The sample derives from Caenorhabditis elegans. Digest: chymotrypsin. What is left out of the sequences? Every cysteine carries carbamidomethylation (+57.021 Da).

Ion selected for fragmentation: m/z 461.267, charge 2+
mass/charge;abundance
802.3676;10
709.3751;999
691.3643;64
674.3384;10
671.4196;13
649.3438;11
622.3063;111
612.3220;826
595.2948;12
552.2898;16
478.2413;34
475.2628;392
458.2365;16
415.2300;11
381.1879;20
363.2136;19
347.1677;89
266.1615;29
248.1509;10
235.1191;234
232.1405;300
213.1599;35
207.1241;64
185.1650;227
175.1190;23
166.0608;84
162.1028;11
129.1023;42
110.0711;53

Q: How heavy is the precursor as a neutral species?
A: 920.519 Da, from (m/z − 1.00728) × 2.

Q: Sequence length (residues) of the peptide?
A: 8 amino acid residues.

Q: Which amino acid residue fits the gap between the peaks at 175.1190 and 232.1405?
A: The interval measures 57.0215 and matches glycine (G), residue mass 57.0215.

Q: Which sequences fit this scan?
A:
- LVPHKDGR, 99%

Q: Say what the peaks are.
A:
175.1190: y1
232.1405: y2
347.1677: y3
475.2628: y4
612.3220: y5
709.3751: y6
213.1599: b2
458.2365: y4-17
595.2948: y5-17
691.3643: y6-18
185.1650: a2
207.1241: int PH-28
235.1191: int PH
266.1615: int HK
363.2136: int PHK
381.1879: int HKD
478.2413: int PHKD
110.0711: immonium H

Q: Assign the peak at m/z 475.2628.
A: The ion at m/z 475.2628 is y4, corresponding to the last 4 residues (KDGR), charge 1+.